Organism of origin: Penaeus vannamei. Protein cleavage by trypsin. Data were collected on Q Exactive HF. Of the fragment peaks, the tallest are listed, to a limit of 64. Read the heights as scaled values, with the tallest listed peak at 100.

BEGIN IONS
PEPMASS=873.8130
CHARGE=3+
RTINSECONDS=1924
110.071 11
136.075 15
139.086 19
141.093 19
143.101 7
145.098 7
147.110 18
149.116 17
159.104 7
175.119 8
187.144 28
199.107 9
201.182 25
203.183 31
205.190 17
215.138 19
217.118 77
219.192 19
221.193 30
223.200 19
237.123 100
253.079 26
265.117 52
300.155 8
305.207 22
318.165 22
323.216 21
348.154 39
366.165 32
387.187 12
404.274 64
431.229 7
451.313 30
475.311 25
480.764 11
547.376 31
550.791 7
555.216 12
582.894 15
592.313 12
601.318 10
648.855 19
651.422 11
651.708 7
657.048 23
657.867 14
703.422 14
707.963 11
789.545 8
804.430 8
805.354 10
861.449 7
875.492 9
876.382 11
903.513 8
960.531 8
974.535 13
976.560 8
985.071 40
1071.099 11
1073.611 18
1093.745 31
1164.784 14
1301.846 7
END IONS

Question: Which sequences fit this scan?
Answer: TYTLGDPNNNDLHAPIK(+304.21)K(+304.21) (prob. 99%)

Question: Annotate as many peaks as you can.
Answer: {"imm. H": 110.071, "imm. Y": 136.075, "a2": 237.123, "b2": 265.117, "b3-H2O": 348.154, "b3": 366.165, "internal TLGD": 387.187, "y1": 451.313, "y4(2+)": 547.376, "internal PNNND": 555.216, "y5(2+)": 582.894, "y6(2+)": 651.422, "y7(2+)": 707.963, "y12-NH3(2+)": 976.560, "y12(2+)": 985.071, "y14(2+)": 1071.099, "y4": 1093.745, "y5": 1164.784, "y6": 1301.846}

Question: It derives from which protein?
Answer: chitinase (C7M84_002809, A0A423TPU3), residues 317 to 334.

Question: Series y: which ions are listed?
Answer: y1, y4, y5, y6, y7, y12 and y14.